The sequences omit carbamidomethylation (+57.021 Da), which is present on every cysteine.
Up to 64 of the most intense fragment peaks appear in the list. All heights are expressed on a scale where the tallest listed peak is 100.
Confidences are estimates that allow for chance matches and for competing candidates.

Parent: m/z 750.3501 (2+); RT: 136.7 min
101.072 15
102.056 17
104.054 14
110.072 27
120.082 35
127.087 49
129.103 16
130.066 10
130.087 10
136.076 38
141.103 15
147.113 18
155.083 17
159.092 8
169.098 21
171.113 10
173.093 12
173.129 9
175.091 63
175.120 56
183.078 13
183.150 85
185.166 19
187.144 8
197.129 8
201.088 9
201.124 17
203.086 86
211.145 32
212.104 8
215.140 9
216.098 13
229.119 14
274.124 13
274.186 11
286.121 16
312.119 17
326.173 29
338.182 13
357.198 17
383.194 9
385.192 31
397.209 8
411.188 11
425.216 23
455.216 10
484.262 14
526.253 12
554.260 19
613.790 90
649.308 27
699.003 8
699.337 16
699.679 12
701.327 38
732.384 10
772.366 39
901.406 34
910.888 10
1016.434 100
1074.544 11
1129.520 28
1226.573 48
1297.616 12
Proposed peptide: AMAPIDEAFESYR
ID confidence: confident
Precursor error: +6.3 ppm
Observed mass: 1498.686 Da
Explained peaks: 175.120 [y1], 338.182 [y2], 425.216 [y3], 554.260 [y4], 701.327 [y5], 772.366 [y6], 901.406 [y7], 1016.434 [y8], 1129.520 [y9], 1226.573 [y10], 613.790 [y10(2+)], 1297.616 [y11], 649.308 [y11(2+)], 203.086 [b2], 274.124 [b3], 484.262 [b5], 175.091 [a2], 141.103 [AP-CO internal], 169.098 [AP internal], 173.093 [EA-CO internal], 183.078 [EA-H2O internal], 183.150 [PI-CO internal], 201.088 [EA internal], 201.124 [ID-CO internal], 211.145 [PI internal], 229.119 [ID internal], 326.173 [PID internal], 397.209 [APID internal], 455.216 [PIDE internal], 526.253 [PIDEA internal], 102.056 [immonium E], 104.054 [immonium M], 120.082 [immonium F], 136.076 [immonium Y]

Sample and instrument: Sample origin: Homo sapiens. Proteins analysed by LC-MS/MS on a Q Exactive. Sample conditions: method: Q Exactive, LC-MS/MS. Fragmentation = HCD.